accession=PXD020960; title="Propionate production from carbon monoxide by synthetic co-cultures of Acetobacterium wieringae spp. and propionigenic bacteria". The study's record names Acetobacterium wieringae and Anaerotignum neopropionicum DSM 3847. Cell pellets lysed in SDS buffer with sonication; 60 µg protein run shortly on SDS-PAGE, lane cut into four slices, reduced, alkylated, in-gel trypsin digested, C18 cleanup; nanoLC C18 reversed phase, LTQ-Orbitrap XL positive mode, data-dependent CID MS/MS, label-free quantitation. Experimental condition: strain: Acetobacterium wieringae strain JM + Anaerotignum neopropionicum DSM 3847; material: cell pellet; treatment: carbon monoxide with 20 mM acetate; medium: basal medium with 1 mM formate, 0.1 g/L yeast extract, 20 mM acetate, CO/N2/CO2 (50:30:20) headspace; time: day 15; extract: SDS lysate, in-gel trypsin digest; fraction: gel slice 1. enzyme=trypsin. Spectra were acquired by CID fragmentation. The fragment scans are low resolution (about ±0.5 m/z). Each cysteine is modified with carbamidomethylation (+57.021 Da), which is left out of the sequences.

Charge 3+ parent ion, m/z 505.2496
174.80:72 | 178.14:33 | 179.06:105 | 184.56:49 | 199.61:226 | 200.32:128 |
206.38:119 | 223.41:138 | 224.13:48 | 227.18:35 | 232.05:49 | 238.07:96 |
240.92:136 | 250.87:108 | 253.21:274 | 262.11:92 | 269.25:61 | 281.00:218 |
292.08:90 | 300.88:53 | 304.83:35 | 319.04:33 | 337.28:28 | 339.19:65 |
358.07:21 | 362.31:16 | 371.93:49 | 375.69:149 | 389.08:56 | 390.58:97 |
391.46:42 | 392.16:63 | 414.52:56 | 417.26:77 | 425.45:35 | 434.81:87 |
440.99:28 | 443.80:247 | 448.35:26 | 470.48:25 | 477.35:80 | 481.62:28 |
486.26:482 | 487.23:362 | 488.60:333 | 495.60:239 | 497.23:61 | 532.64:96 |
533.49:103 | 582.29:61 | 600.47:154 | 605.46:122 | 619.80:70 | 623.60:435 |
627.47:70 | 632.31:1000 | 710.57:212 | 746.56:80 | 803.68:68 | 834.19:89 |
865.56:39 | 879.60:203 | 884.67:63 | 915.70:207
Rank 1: SYWKDSFGPVAEK
Posterior probability: 85%
Alternative assignments: anything else [15%]
Theoretical neutral mass: 1512.7249 Da
Mass error: +1.4 ppm
Intensity explained: 28%
Bond coverage: 4 of 12
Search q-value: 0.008
Organism: Anaerotignum neopropionicum
Measured neutral mass: 1512.727 Da
Order taken from the database: S1-Y2, W3-F7, P9-A11, E12-K13
Ions assigned:
174.80:72 n/a | 178.14:33 n/a | 179.06:105 n/a | 184.56:49 n/a | 199.61:226 n/a | 200.32:128 n/a |
206.38:119 n/a | 223.41:138 n/a | 224.13:48 n/a | 227.18:35 n/a | 232.05:49 n/a | 238.07:96 n/a |
240.92:136 n/a | 250.87:108 n/a | 253.21:274 n/a | 262.11:92 n/a | 269.25:61 n/a | 281.00:218 n/a |
292.08:90 n/a | 300.88:53 y6(2+) | 304.83:35 n/a | 319.04:33 n/a | 337.28:28 n/a | 339.19:65 n/a |
358.07:21 n/a | 362.31:16 n/a | 371.93:49 n/a | 375.69:149 n/a | 389.08:56 n/a | 390.58:97 n/a |
391.46:42 n/a | 392.16:63 n/a | 414.52:56 n/a | 417.26:77 n/a | 425.45:35 n/a | 434.81:87 n/a |
440.99:28 n/a | 443.80:247 n/a | 448.35:26 n/a | 470.48:25 n/a | 477.35:80 b8-18(2+) | 481.62:28 n/a |
486.26:482 b8(2+) | 487.23:362 n/a | 488.60:333 n/a | 495.60:239 n/a | 497.23:61 n/a | 532.64:96 n/a |
533.49:103 n/a | 582.29:61 n/a | 600.47:154 y6 | 605.46:122 n/a | 619.80:70 b11(2+) | 623.60:435 y11-18(2+) |
627.47:70 n/a | 632.31:1000 y11(2+) | 710.57:212 n/a | 746.56:80 n/a | 803.68:68 n/a | 834.19:89 n/a |
865.56:39 n/a | 879.60:203 n/a | 884.67:63 n/a | 915.70:207 n/a